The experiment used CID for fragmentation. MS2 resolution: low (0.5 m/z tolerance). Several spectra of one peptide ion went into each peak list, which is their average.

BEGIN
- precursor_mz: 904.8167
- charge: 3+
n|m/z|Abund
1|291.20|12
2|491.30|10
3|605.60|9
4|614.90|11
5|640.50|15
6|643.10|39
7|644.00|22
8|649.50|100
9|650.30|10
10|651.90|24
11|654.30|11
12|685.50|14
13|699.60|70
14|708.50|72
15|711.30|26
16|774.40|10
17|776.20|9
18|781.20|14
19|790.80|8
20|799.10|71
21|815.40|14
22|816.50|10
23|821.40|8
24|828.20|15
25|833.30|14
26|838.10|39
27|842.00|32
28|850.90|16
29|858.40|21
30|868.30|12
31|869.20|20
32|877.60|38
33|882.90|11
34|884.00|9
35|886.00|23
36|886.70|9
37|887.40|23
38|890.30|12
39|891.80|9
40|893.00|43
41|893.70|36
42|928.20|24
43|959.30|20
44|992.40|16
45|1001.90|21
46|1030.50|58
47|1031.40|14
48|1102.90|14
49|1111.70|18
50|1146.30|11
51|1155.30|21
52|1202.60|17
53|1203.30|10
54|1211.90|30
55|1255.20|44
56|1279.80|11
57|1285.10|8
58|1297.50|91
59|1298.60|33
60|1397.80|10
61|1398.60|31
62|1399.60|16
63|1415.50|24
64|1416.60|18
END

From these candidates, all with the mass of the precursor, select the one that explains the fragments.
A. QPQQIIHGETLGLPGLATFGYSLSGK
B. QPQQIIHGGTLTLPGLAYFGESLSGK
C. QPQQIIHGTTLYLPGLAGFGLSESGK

A, peptide QPQQIIHGETLGLPGLATFGYSLSGK. b and y ions that find a matching peak: 21 for A, 11 for B and 4 for C.

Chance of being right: 99%
Interpreted peaks: 649.50: y13²⁺ | 1297.50: y13 | 708.50: b13²⁺ or b6 | 699.60: b13-H2O²⁺ | 1030.50: y10 | 1255.20: b24²⁺ | 877.60: b17²⁺ | 1298.60: y13 13C | 1211.90: b23²⁺ | 711.30: y7 | 651.90: b12²⁺ | 928.20: b18²⁺ | 1155.30: b22²⁺ | 858.40: y8 | 1001.90: b19²⁺ | 959.30: y9 | 1111.70: b21²⁺ | 1202.60: b23-H2O²⁺ | 291.20: y3 | 1146.30: b22-H2O²⁺ | 654.30: y6 | 491.30: y5 | 790.80: y16²⁺